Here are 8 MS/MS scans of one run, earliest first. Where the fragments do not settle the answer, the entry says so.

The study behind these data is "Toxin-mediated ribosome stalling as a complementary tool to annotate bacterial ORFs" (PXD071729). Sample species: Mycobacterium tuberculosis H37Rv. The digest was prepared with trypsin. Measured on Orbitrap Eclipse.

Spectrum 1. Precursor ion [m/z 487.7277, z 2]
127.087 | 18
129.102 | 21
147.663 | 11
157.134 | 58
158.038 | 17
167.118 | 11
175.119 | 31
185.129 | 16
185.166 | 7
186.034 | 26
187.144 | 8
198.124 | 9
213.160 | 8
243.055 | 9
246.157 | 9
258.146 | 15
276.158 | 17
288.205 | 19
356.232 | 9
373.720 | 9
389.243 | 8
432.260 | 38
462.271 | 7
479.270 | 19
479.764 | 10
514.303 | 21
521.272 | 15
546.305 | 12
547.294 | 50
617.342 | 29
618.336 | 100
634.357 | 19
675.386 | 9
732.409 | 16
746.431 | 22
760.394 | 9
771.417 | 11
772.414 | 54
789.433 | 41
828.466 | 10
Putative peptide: (-17.03)-QDC(+57.02)RSGLR, 0.35
Annotated peaks: [(175.119, "y1"), (288.205, "y2"), (432.260, "y4")]

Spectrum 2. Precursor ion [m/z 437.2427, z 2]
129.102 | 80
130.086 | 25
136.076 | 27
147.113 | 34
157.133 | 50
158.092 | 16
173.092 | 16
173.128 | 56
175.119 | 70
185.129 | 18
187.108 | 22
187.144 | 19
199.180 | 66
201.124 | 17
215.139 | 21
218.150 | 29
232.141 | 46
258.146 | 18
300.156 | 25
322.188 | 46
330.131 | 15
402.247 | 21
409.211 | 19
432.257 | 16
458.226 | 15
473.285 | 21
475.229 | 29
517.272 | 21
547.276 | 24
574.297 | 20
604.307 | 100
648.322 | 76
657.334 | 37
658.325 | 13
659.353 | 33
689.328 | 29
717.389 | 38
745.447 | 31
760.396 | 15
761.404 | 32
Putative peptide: LTADGQIR, 0.80
Annotated peaks: [(158.092, "y1-NH3"), (175.119, "y1"), (187.144, "a2"), (215.139, "b2"), (458.226, "b5"), (473.285, "y4"), (659.353, "y6"), (760.396, "y7")]
Another precursor seems to contribute: ASLSDQVR (2+), giving y3 402.247, y4 517.272, y5 604.307, y6 717.389

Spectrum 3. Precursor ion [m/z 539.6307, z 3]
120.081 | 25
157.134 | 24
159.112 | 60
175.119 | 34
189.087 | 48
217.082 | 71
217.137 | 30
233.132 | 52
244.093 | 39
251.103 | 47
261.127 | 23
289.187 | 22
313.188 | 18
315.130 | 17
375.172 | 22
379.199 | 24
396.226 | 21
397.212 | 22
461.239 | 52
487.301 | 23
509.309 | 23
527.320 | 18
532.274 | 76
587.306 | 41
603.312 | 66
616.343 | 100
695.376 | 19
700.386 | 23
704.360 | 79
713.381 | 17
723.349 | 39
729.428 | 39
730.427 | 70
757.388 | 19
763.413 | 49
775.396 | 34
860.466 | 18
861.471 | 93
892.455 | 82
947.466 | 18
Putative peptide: no reliable match

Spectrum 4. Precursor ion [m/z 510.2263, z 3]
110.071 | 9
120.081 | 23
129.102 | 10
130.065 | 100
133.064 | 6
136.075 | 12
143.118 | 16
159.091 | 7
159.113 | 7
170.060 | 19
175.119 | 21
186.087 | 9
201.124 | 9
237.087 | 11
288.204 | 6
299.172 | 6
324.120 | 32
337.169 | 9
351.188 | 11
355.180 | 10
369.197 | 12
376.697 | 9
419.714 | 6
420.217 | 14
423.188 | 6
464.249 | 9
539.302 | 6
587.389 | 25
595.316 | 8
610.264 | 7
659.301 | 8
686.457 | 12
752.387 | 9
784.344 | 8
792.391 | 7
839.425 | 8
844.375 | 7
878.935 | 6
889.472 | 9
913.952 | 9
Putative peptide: no confident match

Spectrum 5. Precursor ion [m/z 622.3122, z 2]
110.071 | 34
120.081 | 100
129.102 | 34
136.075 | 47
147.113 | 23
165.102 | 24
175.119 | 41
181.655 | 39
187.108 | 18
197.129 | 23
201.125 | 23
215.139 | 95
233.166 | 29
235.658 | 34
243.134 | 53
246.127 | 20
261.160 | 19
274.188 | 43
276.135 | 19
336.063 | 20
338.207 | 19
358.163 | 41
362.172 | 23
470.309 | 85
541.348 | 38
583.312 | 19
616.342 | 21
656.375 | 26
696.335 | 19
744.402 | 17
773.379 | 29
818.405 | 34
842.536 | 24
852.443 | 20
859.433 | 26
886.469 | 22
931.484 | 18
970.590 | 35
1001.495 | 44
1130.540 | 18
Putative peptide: EITDEPVGEVR, 0.60
Annotated peaks: [(175.119, "y1"), (215.139, "a2"), (243.134, "b2"), (274.188, "y2"), (656.375, "y6"), (1001.495, "y9")]
Another precursor seems to contribute: HSGVDLSFYDQINDVR (3+), giving y5 616.342, b7 696.335, y6 744.402, y7 859.433

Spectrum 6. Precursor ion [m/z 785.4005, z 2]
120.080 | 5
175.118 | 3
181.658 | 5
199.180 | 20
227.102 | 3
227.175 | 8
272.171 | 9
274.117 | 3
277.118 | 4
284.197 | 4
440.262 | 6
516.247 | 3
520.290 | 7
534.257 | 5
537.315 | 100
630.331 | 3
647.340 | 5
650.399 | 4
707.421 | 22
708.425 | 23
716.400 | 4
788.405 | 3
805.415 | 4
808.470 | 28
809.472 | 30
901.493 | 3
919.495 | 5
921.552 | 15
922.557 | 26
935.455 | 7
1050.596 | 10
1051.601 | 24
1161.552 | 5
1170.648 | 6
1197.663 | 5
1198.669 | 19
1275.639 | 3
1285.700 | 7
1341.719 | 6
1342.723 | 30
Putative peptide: unknown
Part of the spectrum fits: LLGSFELTGIPPAPR (2+), giving y1 175.118, b2 227.175, y2 272.171, b3 284.197, y4 440.262, y5 537.315, b6 647.340, y6 650.399, y7 707.421, y8 808.470, y9 921.552, y10 1050.596, y11 1197.663, y13 1341.719

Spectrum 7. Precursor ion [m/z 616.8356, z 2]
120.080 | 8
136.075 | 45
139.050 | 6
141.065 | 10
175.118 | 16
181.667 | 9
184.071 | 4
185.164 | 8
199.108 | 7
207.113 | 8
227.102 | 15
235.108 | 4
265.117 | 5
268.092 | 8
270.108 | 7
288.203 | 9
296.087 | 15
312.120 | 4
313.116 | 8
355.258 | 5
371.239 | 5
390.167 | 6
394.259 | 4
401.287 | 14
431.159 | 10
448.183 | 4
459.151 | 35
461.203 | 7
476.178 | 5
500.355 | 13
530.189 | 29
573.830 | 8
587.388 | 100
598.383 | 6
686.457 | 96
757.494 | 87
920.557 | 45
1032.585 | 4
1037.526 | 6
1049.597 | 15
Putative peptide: (+42.01)-M(+15.99)ANTGSLVLLR, 0.60
Annotated peaks: [(175.118, "y1"), (288.203, "y2"), (401.287, "y3"), (448.183, "a4"), (459.151, "b4-NH3"), (476.178, "b4"), (500.355, "y4"), (757.494, "y7")]

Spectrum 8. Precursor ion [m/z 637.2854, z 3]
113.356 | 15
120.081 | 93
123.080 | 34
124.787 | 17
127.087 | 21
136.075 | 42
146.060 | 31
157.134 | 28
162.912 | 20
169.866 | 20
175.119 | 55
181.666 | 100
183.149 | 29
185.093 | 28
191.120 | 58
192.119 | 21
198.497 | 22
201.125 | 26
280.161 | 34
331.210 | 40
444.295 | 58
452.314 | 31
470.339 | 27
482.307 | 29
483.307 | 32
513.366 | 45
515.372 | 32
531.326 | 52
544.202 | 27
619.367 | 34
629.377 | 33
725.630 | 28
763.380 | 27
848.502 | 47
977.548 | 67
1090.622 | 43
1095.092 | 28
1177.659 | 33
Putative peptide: unidentified